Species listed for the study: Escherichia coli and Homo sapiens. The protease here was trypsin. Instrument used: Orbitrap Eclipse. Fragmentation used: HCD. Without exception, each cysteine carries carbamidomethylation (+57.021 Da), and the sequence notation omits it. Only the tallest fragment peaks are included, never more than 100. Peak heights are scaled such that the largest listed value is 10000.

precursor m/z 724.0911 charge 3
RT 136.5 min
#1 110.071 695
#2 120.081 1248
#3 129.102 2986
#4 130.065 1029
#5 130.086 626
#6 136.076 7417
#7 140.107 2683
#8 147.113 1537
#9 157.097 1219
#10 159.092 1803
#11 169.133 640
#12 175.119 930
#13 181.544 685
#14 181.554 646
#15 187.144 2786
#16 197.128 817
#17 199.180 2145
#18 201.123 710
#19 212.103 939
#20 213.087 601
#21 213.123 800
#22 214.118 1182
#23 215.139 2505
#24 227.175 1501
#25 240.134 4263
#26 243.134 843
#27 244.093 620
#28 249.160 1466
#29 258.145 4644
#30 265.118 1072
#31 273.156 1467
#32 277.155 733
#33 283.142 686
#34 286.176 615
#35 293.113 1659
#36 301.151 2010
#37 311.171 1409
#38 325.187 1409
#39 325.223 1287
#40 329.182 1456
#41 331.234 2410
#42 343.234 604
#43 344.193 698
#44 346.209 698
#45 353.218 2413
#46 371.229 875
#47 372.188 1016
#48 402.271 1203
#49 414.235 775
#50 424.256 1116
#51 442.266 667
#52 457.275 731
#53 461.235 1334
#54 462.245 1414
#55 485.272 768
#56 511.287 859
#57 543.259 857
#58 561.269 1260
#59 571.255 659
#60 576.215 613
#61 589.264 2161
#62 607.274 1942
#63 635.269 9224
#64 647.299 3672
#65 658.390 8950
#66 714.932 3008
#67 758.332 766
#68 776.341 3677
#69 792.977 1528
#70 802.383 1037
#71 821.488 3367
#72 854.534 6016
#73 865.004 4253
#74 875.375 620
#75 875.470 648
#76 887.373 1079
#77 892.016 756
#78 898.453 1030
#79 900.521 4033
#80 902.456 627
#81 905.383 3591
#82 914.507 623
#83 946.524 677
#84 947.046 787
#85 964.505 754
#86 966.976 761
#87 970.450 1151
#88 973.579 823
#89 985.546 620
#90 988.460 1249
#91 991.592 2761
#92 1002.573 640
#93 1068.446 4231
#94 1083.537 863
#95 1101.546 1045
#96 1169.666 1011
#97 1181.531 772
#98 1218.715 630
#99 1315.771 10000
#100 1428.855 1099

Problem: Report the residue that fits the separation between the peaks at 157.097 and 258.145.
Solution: Gap of 101.048 observed, consistent with residue mass 101.048 for threonine (T).

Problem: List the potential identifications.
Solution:
- GVTIASGGVLPNIHPELLAK[+56.0262]K 90%

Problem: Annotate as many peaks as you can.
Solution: y11 (1315.77), y11^2+ (658.39), y7 (854.53), b3 (258.15), b3-H2O (240.13), y16^2+ (865.00), y17^2+ (900.52), y15^2+ (821.49), y12^2+ (714.93), a2 (129.10), internal-TI-CO (187.14), y8 (991.59), internal-TI (215.14), b4-H2O (353.22), y2 (331.23), internal-LL-CO (199.18), internal-SGGV (301.15), y1 (147.11), y14^2+ (792.98), internal-LL (227.18), internal-IASG (329.18), internal-PNIH (462.25), internal-LPN (325.19), b2 (157.10), y3 (402.27), internal-GGV (214.12), b5-H2O (424.26), y12 (1428.86), internal-PN (212.10), b4 (371.23), b6-H2O (511.29), internal-EL (243.13), y8-H2O (973.58), internal-TI-H2O (197.13), y17-NH3^2+ (892.02), internal-VT (201.12), imm(H) (110.07), b5 (442.27), y10 (1218.72), y1-NH3 (130.09), internal-TIA (286.18), a4 (343.23)